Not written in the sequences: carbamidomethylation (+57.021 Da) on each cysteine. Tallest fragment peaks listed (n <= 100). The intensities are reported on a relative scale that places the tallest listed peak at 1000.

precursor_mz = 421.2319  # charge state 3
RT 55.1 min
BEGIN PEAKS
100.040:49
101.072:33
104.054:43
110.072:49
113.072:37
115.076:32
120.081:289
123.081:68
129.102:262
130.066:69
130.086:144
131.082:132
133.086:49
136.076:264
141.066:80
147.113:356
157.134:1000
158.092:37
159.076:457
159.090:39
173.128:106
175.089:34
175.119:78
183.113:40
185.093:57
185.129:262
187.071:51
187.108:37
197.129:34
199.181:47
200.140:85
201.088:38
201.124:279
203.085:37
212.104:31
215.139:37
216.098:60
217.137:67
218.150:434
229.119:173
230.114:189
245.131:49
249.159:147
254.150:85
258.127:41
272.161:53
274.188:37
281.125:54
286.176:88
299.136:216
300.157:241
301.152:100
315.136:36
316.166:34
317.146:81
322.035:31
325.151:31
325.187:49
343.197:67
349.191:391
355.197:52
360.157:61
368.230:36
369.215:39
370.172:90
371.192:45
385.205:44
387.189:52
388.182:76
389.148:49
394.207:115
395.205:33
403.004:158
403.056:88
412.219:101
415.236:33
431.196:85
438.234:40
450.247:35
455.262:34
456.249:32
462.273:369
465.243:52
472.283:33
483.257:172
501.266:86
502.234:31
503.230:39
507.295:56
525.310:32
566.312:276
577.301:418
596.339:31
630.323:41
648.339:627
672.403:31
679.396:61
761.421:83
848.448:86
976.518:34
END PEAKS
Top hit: AITGASLADIMAK - 0.99
PTMs: none
Share of listed intensity explained: 66%
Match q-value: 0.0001
Order taken from the database: A1-I2
Peak labels: 147.11 y1, 218.15 y2, 349.19 y3, 462.27 y4, 577.30 y5, 648.34 y6, 761.42 y7, 848.45 y8, 976.52 y10, 185.13 b2, 286.18 b3, 343.20 b4, 501.27 b6, 129.10 y1-H2O, 130.09 y1-NH3, 200.14 y2-H2O, 201.12 y2-NH3, 630.32 y6-H2O, 325.19 b4-H2O, 483.26 b6-H2O, 596.34 b7-H2O, 157.13 a2, 131.08 int(TG-CO), 141.07 int(TG-H2O), 159.08 int(TG), 175.09 int(MA-CO), 187.07 int(AD), 197.13 int(IT-H2O), 203.09 int(MA), 212.10 int(TGA-H2O), 215.14 int(IT), 216.10 int(GAS), 217.14 int(IM-CO), 229.12 int(DI), 230.11 int(TGA), 245.13 int(IM), 254.15 int(ITG-H2O), 272.16 int(ITG), 300.16 int(LAD), 316.17 int(IMA), 317.15 int(TGAS), 360.16 int(DIM), 387.19 int(SLAD), 431.20 int(ADIM), 104.05 imm. M

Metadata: The analysed material came from Mus musculus. Streptavidin pull-down with biotinylated peptides, short SDS-PAGE run, in-gel reduction/alkylation and trypsin digestion; nanoLC C18 60 min gradient, Q Exactive Plus DDA top20; Proteome Discoverer label-free quantification. Sample conditions: strain: E14 mouse embryonic stem cells; material: cell lysate; genotype: stable expression of human PADI4; extract: cyclic peptide pull-down. Digestion of the proteins employed trypsin. The method of fragmentation was HCD.